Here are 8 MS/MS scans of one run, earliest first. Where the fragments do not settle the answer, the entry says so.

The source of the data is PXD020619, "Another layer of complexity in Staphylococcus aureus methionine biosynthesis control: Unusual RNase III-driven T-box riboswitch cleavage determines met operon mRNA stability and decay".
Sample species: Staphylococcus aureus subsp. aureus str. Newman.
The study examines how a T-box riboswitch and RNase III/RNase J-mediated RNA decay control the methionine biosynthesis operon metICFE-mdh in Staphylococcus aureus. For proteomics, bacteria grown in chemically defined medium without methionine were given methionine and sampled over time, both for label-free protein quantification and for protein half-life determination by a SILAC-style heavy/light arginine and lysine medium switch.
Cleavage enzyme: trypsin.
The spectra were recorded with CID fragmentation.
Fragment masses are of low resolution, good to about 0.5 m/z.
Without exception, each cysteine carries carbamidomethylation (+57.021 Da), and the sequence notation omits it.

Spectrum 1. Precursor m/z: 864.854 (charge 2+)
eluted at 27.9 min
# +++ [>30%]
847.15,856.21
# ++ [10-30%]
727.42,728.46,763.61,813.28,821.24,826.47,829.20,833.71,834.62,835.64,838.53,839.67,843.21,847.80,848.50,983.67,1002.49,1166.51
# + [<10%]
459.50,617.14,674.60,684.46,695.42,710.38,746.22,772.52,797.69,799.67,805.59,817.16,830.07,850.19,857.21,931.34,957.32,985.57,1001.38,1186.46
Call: none found

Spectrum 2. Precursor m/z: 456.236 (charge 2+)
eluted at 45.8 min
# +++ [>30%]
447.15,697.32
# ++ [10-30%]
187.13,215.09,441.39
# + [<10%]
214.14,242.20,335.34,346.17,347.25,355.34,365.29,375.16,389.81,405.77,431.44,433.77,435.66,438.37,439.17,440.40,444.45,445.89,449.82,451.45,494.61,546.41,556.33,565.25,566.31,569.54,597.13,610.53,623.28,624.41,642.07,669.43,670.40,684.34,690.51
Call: unidentified

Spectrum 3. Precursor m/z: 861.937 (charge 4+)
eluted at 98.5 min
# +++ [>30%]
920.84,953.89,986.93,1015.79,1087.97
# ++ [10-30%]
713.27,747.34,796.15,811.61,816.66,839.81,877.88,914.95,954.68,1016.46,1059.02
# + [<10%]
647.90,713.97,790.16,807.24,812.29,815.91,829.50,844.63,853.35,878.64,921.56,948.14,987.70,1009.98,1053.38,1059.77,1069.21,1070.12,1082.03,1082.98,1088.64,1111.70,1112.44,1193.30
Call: LASESVVENMFTPVHDDNLKNEVIEAKPYR
Assignment confidence: leaning, 65%
Alternative assignments: something unlisted - doubtful, 35%
Marked peaks:
* 1069.21 = y18++
* 713.27 = y18+++
* 1193.30 = y20++
* 796.15 = y20+++
* 839.81 = y21+++
* 877.88 = y22+++
* 920.84 = y23+++
* 953.89 = y24+++
* 986.93 = y25+++
* 1015.79 = y26+++
* 1087.97 = y28+++

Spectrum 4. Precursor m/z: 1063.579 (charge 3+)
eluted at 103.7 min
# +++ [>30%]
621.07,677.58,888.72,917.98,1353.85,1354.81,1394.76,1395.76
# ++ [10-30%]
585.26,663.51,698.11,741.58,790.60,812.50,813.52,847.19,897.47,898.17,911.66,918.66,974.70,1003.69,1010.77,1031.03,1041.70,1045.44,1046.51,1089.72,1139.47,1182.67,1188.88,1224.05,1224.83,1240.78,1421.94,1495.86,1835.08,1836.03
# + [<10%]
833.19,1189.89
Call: no peptide assigned

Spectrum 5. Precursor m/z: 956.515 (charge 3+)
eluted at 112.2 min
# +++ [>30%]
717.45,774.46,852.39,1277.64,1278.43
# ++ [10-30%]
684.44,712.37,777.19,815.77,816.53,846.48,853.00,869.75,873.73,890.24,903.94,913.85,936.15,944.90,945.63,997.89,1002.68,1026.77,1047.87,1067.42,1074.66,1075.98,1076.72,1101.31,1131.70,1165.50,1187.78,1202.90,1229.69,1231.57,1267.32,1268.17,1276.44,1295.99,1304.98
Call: unknown

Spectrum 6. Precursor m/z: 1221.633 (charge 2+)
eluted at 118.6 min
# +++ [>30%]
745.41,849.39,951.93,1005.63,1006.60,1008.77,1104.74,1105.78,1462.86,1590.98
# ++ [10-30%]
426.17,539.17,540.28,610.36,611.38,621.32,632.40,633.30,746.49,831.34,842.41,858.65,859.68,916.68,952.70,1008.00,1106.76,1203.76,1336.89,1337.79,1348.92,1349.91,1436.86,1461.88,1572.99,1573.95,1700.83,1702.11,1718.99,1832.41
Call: unassigned

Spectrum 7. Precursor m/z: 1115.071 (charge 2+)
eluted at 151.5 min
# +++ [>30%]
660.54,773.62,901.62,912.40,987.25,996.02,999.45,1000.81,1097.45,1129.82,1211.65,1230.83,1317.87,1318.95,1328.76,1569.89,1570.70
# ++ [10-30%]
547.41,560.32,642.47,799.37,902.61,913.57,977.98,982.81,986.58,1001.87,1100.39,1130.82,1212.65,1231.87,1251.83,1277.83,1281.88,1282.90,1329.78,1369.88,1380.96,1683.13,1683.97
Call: (ac)-MKEELLMAELPQSRINER
Assignment confidence: tentative, 60%
Alternative assignments: something unlisted - tentative, 40%
Marked peaks:
* 999.45 = y8
* 560.32 = b4
* 1230.83 = b10
* 1231.87 = b10 M+1

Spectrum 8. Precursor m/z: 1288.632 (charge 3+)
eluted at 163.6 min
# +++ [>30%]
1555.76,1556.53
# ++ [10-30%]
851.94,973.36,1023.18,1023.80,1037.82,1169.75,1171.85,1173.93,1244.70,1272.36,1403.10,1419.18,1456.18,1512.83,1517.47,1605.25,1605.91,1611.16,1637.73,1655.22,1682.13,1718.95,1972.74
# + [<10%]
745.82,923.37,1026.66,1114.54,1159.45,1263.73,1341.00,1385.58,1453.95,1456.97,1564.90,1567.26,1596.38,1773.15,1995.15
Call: unassigned